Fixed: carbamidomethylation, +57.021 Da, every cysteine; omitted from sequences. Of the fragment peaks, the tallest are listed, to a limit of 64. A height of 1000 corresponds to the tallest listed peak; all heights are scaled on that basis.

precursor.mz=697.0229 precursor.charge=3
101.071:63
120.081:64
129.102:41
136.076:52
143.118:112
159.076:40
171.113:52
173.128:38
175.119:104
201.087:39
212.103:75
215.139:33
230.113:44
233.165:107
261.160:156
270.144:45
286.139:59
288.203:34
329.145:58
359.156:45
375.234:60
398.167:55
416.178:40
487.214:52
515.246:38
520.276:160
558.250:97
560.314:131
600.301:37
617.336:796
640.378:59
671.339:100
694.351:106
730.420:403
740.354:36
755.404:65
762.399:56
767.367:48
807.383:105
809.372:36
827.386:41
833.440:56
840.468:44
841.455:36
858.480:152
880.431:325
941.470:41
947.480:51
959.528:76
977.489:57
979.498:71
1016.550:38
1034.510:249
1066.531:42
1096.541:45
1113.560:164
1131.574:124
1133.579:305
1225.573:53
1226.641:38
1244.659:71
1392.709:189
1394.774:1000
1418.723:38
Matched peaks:
immonium Q: 101.071
internal-LG-CO: 143.118
b2: 159.076
internal-LG: 171.113
y1: 175.119
internal-AE: 201.087
b3-H2O: 212.103
b3: 230.113
internal-LN(+0.98)G: 286.139
y2: 288.203
internal-AEQ: 329.145
b4: 359.156
y3: 375.234
internal-SAEQ: 416.178
b5: 487.214
b6: 558.250
y5: 560.314
y6: 617.336
b7: 671.339
y7: 730.420
b8-H2O: 740.354
b9-H2O: 827.386
y8-H2O: 840.468
y8-NH3: 841.455
y8: 858.480
y9: 959.528
y10: 1016.550
y11-H2O: 1113.560
y11: 1131.574
y12-H2O: 1226.641
y12: 1244.659
y14: 1418.723
Call: ASAEQALSSLN(+0.98)GTQLGGQSIR
Match probability: 99%
Modified residues: deamidation on N11
Mass error: +1.0 ppm
Intensity explained: 46%
Backbone bonds with an ion: 17 of 20
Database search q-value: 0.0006
Source protein: Polyadenylate-binding protein RBP45 (LOC104242357, A0A1U7Y194)
Position in protein: 328-348
Observed mass: 2088.047 Da
Stretches of unproven order: A1-S2, G17-Q18

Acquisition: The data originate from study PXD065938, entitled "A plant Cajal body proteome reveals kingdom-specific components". Biological source: Nicotiana benthamiana. Experimental condition: material: leaf nuclear fractions and isolated Cajal bodies; extract: fluorescence-activated sorted nuclei and particles, crosslink reversed; method: label-free, Orbitrap Exploris 480, top20 HCD; pooled peak list. Proteolysis was carried out with trypsin. Fragment m/z values are singly charged equivalents where a charge could be assigned, and as recorded otherwise.